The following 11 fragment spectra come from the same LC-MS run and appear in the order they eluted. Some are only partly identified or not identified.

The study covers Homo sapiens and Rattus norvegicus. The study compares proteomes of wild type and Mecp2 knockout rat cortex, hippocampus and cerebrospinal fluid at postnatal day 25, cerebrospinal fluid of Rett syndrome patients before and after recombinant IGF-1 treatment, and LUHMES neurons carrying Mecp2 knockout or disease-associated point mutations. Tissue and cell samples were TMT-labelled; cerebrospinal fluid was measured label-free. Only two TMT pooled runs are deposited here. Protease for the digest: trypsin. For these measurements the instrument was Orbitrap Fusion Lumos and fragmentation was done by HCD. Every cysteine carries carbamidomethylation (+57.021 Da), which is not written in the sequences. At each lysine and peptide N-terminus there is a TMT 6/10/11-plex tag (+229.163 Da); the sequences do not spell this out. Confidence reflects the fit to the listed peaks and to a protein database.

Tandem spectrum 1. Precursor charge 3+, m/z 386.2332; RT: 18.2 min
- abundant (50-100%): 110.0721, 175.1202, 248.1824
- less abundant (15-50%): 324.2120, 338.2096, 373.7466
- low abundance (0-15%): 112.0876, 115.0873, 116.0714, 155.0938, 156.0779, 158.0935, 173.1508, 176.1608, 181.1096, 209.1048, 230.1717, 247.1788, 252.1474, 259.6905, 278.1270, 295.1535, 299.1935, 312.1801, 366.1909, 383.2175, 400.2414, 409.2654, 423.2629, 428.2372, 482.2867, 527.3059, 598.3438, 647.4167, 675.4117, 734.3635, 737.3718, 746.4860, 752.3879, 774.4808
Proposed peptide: QLFRAHR
Certainty: tentative, 50%
Also possible: something unlisted - tentative, 50%
Fragment ions: imm. H = 110.07 | y1 = 175.12 | y1-NH3 = 158.09 | intact tag = 230.17 | y2-NH3 = 295.15 | y3 = 383.22 | b5²⁺ = 423.26 | b4 = 774.48 | imm. R-NH3 = 112.09 | y2 = 312.18 | y3-NH3 = 366.19 | y6²⁺ = 400.24

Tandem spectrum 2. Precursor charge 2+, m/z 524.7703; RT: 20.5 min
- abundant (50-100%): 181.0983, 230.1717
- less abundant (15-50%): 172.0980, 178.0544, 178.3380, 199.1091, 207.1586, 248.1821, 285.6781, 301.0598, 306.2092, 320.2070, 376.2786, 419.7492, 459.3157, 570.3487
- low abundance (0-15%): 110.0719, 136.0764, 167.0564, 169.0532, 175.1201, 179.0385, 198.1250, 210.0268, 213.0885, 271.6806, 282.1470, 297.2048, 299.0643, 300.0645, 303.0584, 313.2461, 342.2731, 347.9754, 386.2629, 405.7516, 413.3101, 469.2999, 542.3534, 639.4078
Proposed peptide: unknown

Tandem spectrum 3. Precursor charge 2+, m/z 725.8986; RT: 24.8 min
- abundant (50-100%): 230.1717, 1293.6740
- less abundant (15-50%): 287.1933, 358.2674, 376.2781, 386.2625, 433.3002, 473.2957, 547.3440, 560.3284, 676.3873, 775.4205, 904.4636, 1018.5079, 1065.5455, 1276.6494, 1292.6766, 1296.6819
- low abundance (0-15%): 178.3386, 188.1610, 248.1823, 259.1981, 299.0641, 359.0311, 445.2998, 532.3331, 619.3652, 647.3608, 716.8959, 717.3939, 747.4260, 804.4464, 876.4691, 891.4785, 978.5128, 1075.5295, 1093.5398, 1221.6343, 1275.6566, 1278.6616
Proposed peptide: GVSSSQENGK
Certainty: firm, 99%
Fragment ions: intact tag = 230.17 | b1 = 287.19 | a2 = 358.27 | b2 = 386.26 | y3 = 547.34 | y2 = 433.30 | y8 = 1065.55 | b3 = 473.30 | b7 = 904.46 | b6 = 775.42 | b4 = 560.33 | y4 = 676.39 | y1 = 376.28 | b8 = 1018.51 | b5 = 647.36 | y6 = 891.48 | a4 = 532.33 | y7 = 978.51 | y5 = 804.45 | a7 = 876.47 | a5 = 619.37 | parent-NH3²⁺ = 717.39 | a6 = 747.43 | a1 = 259.20 | a3 = 445.30 | b9 = 1075.53 | parent-H2O²⁺ = 716.90

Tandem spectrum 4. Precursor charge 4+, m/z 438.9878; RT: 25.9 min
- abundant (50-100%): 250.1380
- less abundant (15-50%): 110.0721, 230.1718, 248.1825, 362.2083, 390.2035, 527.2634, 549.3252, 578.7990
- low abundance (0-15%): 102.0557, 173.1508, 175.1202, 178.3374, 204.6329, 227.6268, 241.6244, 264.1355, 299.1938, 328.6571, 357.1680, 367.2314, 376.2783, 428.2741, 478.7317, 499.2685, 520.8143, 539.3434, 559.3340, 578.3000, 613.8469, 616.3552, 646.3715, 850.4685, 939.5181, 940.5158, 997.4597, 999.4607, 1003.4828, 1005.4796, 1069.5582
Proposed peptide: unassigned

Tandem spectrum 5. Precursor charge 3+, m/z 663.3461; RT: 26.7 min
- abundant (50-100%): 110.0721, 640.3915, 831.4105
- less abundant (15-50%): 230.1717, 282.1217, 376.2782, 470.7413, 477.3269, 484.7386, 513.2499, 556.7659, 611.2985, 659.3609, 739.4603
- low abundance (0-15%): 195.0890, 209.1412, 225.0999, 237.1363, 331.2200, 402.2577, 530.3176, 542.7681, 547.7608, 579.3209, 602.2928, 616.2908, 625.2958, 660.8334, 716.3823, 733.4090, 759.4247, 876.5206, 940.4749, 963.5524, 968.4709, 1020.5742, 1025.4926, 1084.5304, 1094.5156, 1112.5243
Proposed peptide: TAQEGDHGSHVYTK
Certainty: firm, 99%
Fragment ions: y3 = 640.39 | b6 = 831.41 | imm. H = 110.07 | y4 = 739.46 | y2 = 477.33 | intact tag = 230.17 | y1 = 376.28 | b8²⁺ = 513.25 | b7²⁺ = 484.74 | b9²⁺ = 556.77 | int(HGS) = 282.12 | b4 = 659.36 | b3 = 530.32 | b9-H2O²⁺ = 547.76 | int(HV-CO) = 209.14 | b10²⁺ = 625.30 | int(SH) = 225.10 | b7 = 968.47 | b8 = 1025.49 | y5 = 876.52 | b9 = 1112.52 | b1 = 331.22 | b2 = 402.26 | b10-H2O²⁺ = 616.29 | y8²⁺ = 579.32 | y7 = 1020.57 | int(HV) = 237.14 | int(HG) = 195.09 | b5 = 716.38 | b9-H2O = 1094.52 | a9 = 1084.53 | a7 = 940.47 | y6 = 963.55

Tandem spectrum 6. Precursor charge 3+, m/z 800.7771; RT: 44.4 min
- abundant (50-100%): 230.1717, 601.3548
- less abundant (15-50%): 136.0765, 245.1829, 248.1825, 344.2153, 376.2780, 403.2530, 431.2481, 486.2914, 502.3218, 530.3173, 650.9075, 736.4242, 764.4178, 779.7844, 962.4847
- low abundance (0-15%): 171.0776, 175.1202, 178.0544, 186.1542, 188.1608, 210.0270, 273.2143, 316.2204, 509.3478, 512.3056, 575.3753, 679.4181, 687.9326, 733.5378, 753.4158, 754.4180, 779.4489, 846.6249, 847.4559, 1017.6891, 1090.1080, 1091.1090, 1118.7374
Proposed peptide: NSVAYM[+15.9949]DQQTGNLKK
Certainty: firm, 99%
Fragment ions: intact tag = 230.17 | b4 = 601.35 | b2 = 431.25 | b3 = 530.32 | y1 = 376.28 | a5 = 736.42 | b5 = 764.42 | b7-CH4SO = 962.48 | a3 = 502.32 | b1 = 344.22 | parent-CH4SO³⁺ iso1 = 779.78 | imm. Y = 136.08 | a2 = 403.25 | y6 = 1118.74 | y5²⁺ = 509.35 | y2 = 733.54 | y5 = 1017.69 | y8²⁺ = 687.93 | y8-NH3²⁺ = 679.42 | b6-CH4SO = 847.46 | parent-CH4SO³⁺ = 779.45 | a1 = 316.22 | b3-H2O = 512.31 | y3 = 846.62

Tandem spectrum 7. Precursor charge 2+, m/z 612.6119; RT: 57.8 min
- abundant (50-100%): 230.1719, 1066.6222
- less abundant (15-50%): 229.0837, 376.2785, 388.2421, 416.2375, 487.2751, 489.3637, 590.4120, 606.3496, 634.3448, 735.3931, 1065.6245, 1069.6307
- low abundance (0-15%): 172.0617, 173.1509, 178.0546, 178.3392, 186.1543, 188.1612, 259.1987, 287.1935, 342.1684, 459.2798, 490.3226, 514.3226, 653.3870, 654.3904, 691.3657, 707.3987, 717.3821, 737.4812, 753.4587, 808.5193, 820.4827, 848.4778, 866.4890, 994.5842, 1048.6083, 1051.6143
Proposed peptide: none found

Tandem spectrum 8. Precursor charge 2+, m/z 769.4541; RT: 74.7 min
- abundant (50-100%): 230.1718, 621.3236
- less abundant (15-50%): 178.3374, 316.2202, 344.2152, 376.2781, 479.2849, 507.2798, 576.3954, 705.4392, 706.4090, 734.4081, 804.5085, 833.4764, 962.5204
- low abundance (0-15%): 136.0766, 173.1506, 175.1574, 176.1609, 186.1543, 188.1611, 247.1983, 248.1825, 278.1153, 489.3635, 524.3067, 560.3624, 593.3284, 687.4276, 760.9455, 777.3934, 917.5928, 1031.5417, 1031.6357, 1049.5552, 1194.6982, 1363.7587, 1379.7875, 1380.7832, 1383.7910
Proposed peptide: NYNLVESLK
Certainty: firm, 99%
Fragment ions: intact tag = 230.17 | b3 = 621.32 | y1 = 376.28 | b1 = 344.22 | b4 = 734.41 | y3 = 576.40 | y4 = 705.44 | b5 = 833.48 | a2 = 479.28 | a4 = 706.41 | b6 = 962.52 | b2 = 507.28 | y5 = 804.51 | a1 = 316.22 | y2 = 489.36 | b7 = 1049.56 | a3 = 593.33 | y7 = 1031.64 | y6 = 917.59 | int(YN) = 278.12 | imm. Y = 136.08 | parent-NH3²⁺ = 760.95 | y8 = 1194.70 | y4-H2O = 687.43 | b7-H2O = 1031.54

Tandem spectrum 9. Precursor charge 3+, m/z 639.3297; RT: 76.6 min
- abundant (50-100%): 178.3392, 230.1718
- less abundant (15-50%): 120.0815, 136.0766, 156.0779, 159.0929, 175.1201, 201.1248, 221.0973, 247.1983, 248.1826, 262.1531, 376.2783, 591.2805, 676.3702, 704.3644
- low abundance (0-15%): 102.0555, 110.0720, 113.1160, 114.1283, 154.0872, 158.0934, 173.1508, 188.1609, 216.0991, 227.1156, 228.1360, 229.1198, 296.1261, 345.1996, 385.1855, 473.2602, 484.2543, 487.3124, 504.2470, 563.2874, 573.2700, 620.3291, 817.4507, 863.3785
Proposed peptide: unassigned

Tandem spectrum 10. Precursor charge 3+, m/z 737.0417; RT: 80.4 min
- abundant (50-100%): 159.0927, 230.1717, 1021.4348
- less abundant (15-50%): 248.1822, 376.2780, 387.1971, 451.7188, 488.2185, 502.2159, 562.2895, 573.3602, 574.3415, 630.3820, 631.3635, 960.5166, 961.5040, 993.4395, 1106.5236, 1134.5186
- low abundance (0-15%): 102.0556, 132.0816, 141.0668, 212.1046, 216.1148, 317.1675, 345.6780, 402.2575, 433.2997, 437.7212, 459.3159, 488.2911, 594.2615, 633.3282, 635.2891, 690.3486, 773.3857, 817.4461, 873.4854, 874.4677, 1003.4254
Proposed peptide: no reliable match

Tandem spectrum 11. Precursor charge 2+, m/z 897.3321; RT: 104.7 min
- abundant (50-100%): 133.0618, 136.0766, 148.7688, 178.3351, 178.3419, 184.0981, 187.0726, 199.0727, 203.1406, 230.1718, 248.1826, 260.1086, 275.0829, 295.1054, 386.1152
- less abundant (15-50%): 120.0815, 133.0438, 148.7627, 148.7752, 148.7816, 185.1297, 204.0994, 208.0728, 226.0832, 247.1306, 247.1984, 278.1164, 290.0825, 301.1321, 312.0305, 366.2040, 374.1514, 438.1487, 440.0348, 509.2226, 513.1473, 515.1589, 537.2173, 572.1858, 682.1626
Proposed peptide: no reliable match